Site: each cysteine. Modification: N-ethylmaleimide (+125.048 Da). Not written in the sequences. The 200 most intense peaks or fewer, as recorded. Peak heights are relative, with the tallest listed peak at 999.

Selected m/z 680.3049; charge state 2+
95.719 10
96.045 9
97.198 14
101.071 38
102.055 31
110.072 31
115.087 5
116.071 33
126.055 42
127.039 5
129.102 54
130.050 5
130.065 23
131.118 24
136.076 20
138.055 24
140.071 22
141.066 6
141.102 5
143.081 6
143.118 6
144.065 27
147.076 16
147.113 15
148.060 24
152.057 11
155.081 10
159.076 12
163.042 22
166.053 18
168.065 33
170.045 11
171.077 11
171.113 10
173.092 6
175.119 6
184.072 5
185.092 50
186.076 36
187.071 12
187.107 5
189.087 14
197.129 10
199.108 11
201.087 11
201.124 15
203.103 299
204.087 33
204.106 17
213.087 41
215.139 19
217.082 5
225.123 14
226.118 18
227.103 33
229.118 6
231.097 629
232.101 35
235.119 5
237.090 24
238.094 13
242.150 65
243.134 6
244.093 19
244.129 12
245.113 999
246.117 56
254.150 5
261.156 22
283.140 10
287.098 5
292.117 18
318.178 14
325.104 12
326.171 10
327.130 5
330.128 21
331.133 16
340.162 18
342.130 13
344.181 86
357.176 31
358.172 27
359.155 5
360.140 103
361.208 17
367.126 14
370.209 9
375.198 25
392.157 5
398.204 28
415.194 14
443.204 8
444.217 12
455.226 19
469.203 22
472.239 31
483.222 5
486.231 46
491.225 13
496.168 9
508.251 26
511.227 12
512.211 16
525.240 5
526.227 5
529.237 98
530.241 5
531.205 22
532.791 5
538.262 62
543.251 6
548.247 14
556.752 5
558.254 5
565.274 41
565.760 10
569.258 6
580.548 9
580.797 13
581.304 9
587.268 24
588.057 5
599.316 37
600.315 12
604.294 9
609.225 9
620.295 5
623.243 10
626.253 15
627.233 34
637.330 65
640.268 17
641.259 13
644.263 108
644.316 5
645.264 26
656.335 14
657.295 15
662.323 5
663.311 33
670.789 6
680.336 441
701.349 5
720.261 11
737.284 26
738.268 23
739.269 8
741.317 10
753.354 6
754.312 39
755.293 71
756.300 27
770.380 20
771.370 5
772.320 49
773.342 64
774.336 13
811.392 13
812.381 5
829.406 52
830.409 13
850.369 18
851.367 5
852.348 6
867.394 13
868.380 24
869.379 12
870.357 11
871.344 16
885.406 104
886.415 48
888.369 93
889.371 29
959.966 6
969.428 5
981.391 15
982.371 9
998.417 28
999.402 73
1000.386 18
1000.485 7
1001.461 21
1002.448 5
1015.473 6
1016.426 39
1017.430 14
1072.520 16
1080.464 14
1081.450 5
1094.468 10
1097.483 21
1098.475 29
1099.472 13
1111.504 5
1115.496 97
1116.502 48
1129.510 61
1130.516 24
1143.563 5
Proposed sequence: TEIQDK(+114.04)GNDPE - 0.99
Modified residues: a diglycine remnant of ubiquitin on K6
Formula: C54H86N16O25
Protein: protein-disulfide reductase (CELE_R05H5.3, Q21763)
Species: Caenorhabditis elegans
Neutral mass: 1358.595 Da
Specificity: one end was not made by the enzyme
Order not fixed by the main ion series: T1-E2, G7-N8
Annotated peaks:
mz,ion
101.071,immonium Q
102.055,immonium E
130.050,y1-H2O
148.060,y1
203.103,a2
204.106,a2 isotope
213.087,b2-H2O
215.139,internal-EI-CO
225.123,internal-EI-H2O
227.103,y2-H2O
231.097,b2
232.101,b2 isotope
242.150,internal-IQ
243.134,internal-EI
244.093,internal-QD
245.113,y2
246.117,y2 isotope
287.098,internal-GND
326.171,b3-H2O
327.130,internal-NDP
342.130,y3-H2O
344.181,b3
357.176,internal-IQD
358.172,internal-DK(+114.04)
360.140,y3
415.194,internal-DK(+114.04)G
472.239,b4
486.231,internal-QDK(+114.04)
529.237,internal-DK(+114.04)GN
530.241,internal-DK(+114.04)GN isotope
531.205,y5
543.251,internal-QDK(+114.04)G
558.254,b9^2+
569.258,b5-H2O
587.268,b5
599.316,internal-IQDK(+114.04)
600.315,internal-IQDK(+114.04) isotope
773.342,y6
811.392,b6-H2O
812.381,b6-NH3
829.406,b6
830.409,b6 isotope
870.357,y7-H2O
871.344,y7-NH3
888.369,y7
889.371,y7 isotope
998.417,y8-H2O
999.402,y8-NH3
1016.426,y8
1017.430,y8 isotope
1097.483,b9-H2O
1098.475,b9-NH3
1099.472,b9-NH3 isotope
1111.504,y9-H2O
1115.496,b9
1116.502,b9 isotope
1129.510,y9
1130.516,y9 isotope

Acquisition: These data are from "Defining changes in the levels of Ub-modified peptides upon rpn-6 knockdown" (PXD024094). The origin of the sample is Caenorhabditis elegans. Worms lysed in urea, trypsin digested, diGly (K-ε-GG) antibody enrichment of Ub-peptides, C18 StageTip cleanup, label-free LC-MS/MS on Q Exactive Plus. Experimental condition: material: whole worms; genotype: wild type; time: day 5 of adulthood; extract: diGly (K-ε-GG) peptide enrichment; treatment: vector RNAi (control). The peptides result from digestion with trypsin. Fragmentation by HCD.